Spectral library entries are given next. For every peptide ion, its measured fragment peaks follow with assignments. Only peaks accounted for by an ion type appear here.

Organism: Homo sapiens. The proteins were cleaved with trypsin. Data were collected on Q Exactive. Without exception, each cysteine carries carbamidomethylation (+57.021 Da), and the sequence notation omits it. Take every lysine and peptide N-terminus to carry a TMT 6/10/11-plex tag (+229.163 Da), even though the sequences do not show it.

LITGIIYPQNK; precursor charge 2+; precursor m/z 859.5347
136.076 53 "imm(Y)"
226.118 49 "int. PQ"
230.170 999 "intact tag"
272.161 39 "int. ITG"
315.258 238 "a1"
343.254 517 "b1"
376.276 180 "y1"
385.244 44 "int. ITGI"
428.344 58 "a2"
456.338 221 "b2"
473.292 25 "y2-NH3"
490.318 155 "y2"
557.387 98 "b3"
596.392 23 "b4-H2O"
614.407 287 "b4"
618.378 44 "y3"
698.404 56 "y4-NH3"
699.499 128 "a5"
715.430 673 "y4"
727.492 362 "b5"
840.579 240 "b6"
878.494 199 "y5"
991.583 82 "y6"
1003.637 79 "b7"
1161.690 46 "y8"
1262.730 47 "y9"
1375.803 21 "y10"
Conf.: very high, 99%

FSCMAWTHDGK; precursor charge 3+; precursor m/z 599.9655
104.053 192 "imm(M)"
110.071 950 "imm(H)"
120.081 64 "imm(F)"
133.043 50 "imm(C(cam))"
159.092 983 "imm(W)"
230.170 713 "intact tag"
239.114 113 "int. TH"
248.070 64 "int. SC"
253.093 165 "int. HD"
349.243 179 "a1"
354.141 55 "int. THD"
376.275 111 "y1"
377.238 312 "b1"
433.297 839 "y2"
436.275 70 "a2"
464.270 258 "b2"
548.324 673 "y3"
596.307 454 "a3"
606.290 77 "b3-H2O"
624.301 999 "b3"
685.383 293 "y4"
727.346 445 "a4"
755.342 708 "b4"
786.430 83 "y5"
798.383 201 "a5"
826.380 532 "b5"
Conf.: very high, 99%

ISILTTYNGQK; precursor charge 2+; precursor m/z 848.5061
230.170 999 "intact tag"
315.259 241 "a1"
343.254 259 "b1"
376.277 244 "y1"
402.290 23 "a2"
412.276 29 "b2-H2O"
430.287 297 "b2"
504.335 36 "y2"
515.376 46 "a3"
525.360 48 "b3-H2O"
543.369 202 "b3"
561.356 123 "y3"
656.454 114 "b4"
675.399 116 "y4"
757.497 75 "b5"
838.460 103 "y5"
839.982 26 "precursor-NH3++"
858.543 34 "b6"
939.499 80 "y6"
1040.556 128 "y7"
1136.619 24 "y8-NH3"
1353.740 79 "y10"
Conf.: very high, 99%

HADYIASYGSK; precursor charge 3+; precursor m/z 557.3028
110.072 16 "imm(H)"
136.076 764 "imm(Y)"
159.077 21 "int. AS"
184.118 17 "b1++"
221.093 15 "int. YG"
223.108 157 "int. SY-CO"
230.170 233 "intact tag"
251.102 29 "int. SY"
339.235 27 "a1"
367.229 116 "b1"
376.276 135 "y1"
415.226 26 "b5++"
438.267 58 "b2"
463.308 156 "y2"
502.319 44 "y3-H2O"
520.329 533 "y3"
553.293 999 "b3"
683.394 95 "y4"
688.361 286 "a4"
716.356 634 "b4"
770.424 106 "y5"
801.447 115 "a5"
823.454 15 "y6-H2O"
829.441 78 "b5"
841.461 54 "y6"
900.475 30 "b6"
969.497 37 "b7-H2O"
Conf.: very high, 99%

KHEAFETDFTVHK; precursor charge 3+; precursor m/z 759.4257
110.071 327 "imm(H)"
230.170 999 "intact tag"
294.217 66 "b1++"
376.276 480 "y1"
513.335 481 "y2"
587.429 81 "b1"
612.402 61 "y3"
708.880 71 "b8++"
825.536 148 "a3"
853.532 235 "b3"
924.569 125 "b4"
1071.634 66 "b5"
1200.680 85 "b6"
Conf.: very high, 99%